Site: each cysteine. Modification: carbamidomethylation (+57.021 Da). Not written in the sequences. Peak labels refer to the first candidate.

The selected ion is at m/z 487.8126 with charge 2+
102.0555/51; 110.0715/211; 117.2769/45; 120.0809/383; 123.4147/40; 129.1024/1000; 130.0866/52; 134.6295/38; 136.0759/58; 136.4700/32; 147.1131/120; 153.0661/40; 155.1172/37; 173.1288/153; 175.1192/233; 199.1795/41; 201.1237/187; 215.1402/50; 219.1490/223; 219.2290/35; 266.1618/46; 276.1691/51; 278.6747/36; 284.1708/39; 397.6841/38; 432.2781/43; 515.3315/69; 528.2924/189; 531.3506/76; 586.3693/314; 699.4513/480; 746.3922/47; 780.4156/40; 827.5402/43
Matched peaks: 175.1192 is y1, 515.3315 is y4, 586.3693 is y5, 699.4513 is y6, 827.5402 is y7, 276.1691 is b2, 278.6747 is b5-NH3²⁺, 120.0809 is imm(F)
What it could be:
1) FKLALINR - 0.99
Modified residues: none
Mass error: +3.4 ppm
Backbone bonds with an ion: 5 of 7
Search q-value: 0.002

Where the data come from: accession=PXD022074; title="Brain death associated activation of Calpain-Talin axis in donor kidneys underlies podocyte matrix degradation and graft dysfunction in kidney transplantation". Sample species: Homo sapiens. Experimental condition: run type: fraction series; material: kidney cortex biopsy, pooled; fraction: gel slice 06. Protease for the digest: trypsin. Instrument = Q Exactive HF.